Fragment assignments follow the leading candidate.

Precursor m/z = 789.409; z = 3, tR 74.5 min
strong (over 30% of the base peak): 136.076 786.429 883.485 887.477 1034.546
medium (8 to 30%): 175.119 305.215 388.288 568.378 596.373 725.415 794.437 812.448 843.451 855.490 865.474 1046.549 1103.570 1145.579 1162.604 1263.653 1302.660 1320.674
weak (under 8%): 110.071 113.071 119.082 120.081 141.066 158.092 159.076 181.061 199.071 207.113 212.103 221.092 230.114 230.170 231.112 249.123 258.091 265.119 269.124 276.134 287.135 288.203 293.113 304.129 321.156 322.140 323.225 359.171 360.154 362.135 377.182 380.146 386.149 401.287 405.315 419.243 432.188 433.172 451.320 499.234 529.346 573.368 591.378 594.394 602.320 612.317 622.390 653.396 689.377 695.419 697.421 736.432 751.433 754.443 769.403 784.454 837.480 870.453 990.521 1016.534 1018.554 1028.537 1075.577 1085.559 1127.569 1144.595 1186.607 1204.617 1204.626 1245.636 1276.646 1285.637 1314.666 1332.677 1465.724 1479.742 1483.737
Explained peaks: y1 +R = 175.119 | y2 +L = 288.203 | y3 +L = 401.287 | y4 +Q = 529.346 | y5 +C(cam) = 689.377 | y6 +P = 786.429 | y7 +T = 887.477 | y8 +F = 1034.546 | y9 +Q = 1162.604 | y10 +T = 1263.653 | y11 +G = 1320.674 | y12 +Y = 1483.737 | b2 +K(tmtpro)Y = 596.373 | b3 +E = 725.415 | b4 +S = 812.448 | b5 +A = 883.485 | b6 +Y = 1046.549 | b7 +G = 1103.570 | b8 +T = 1204.617 | b9 +Q = 1332.677 | b10 +F = 1479.742 | y1-NH3 = 158.092 | y6-NH3 = 769.403 | y7-NH3 = 870.453 | y8-H2O = 1016.534 | y9-H2O = 1144.595 | y9-NH3 = 1145.579 | y10-H2O = 1245.636 | y11-H2O = 1302.660 | y12-H2O = 1465.724 | b4-H2O = 794.437 | b5-H2O = 865.474 | b6-H2O = 1028.537 | b7-H2O = 1085.559 | b8-H2O = 1186.607 | b9-H2O = 1314.666 | a1 = 405.315 | a2 = 568.378 | a3 = 697.421 | a4 = 784.454 | a5 = 855.490 | a6 = 1018.554 | a7 = 1075.577 | int SA-H2O = 141.066 | int SA = 159.076 | int TQ-H2O = 212.103 | int YG = 221.092 | int TQ = 230.114 | int FT-H2O = 231.112 | int FT = 249.123 | int PC(cam) = 258.091 | int YE-CO = 265.119 | int GTQ-H2O = 269.124 | int QF = 276.134 | int GTQ = 287.135 | int YE = 293.113 | int SAY-H2O = 304.129 | int SAY = 322.140 | int TQF-H2O = 359.171 | int YES-H2O = 362.135 | int TQF = 377.182 | int YES = 380.146 | int PC(cam)Q = 386.149 | int PC(cam)QL = 499.234 | int PC(cam)QLL = 612.317 | F immonium = 120.081 | Y immonium = 136.076 | cleaved tag = 305.215
Candidate: K(tmtpro)YESAYGTQFTPC(cam)QLLR - 0.99
Modifications: a TMTpro tag on K1 and carbamidomethylation on C13
Chemical formula: C100[13C]7H165N25[15N]2O31S
Calculated mass: 2365.2061 Da
Share of listed intensity explained: 87%
Cleavages seen: 15 of 16
Neutral mass: 2365.205 Da
Order not fixed by the main ion series: K1-Y2

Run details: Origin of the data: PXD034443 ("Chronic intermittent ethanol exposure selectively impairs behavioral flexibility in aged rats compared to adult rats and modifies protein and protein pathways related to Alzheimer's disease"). In terms of species, the sample is from Rattus norvegicus. Experimental condition: material: hippocampus; time: young adult (8 weeks old at start); tmt mix: ethanol gavage and water gavage rats; fraction: 4. Cleaved with trypsin. Mass spectrometer: Q Exactive HF.